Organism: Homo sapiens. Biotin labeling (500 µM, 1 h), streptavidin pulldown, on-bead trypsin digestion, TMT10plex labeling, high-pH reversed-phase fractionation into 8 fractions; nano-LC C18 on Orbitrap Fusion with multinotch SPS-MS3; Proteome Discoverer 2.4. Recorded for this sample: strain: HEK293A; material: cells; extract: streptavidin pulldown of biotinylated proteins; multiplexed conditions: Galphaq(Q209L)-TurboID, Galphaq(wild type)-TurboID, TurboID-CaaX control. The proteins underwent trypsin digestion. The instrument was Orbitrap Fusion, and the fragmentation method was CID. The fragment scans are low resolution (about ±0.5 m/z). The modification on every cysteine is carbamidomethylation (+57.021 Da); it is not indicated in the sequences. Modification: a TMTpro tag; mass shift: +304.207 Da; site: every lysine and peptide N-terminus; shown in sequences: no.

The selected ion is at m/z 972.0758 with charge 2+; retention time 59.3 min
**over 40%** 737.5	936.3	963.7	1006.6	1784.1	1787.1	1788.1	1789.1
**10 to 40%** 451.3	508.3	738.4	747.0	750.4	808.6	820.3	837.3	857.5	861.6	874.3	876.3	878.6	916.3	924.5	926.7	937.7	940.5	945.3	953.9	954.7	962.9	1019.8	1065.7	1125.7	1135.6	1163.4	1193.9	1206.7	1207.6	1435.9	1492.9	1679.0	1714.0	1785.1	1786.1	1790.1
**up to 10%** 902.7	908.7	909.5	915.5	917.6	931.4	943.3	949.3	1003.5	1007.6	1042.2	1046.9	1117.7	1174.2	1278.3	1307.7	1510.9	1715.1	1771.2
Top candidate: KAEGAQNQGK
P(correct): 99%
Modifications: only the fixed ones
Elemental formula: C65[13C]21H146N18[15N]6O25
Calculated monoisotopic mass: 1942.1418 Da
Mass error: -2.4 ppm
Share of listed intensity explained: 35%
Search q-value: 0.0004
Taxon: Homo sapiens
Precursor neutral mass: 1942.137 Da
Residues whose order the peaks leave open: none
Annotated peaks: 451.3 y1 | 508.3 y2 | 737.5 b1 | 738.4 b1 13C | 747.0 b9^2 | 750.4 y4 | 808.6 b2 | 861.6 y5-NH3 | 878.6 y5 | 931.4 y6-H2O | 937.7 b3 | 949.3 y6 | 962.9 p-H2O^2 | 1006.6 y7 | 1007.6 y7 13C | 1065.7 b5 | 1117.7 y8-H2O | 1135.6 y8 | 1193.9 b6 | 1206.7 y9 | 1207.6 y9 13C | 1307.7 b7 | 1435.9 b8 | 1492.9 b9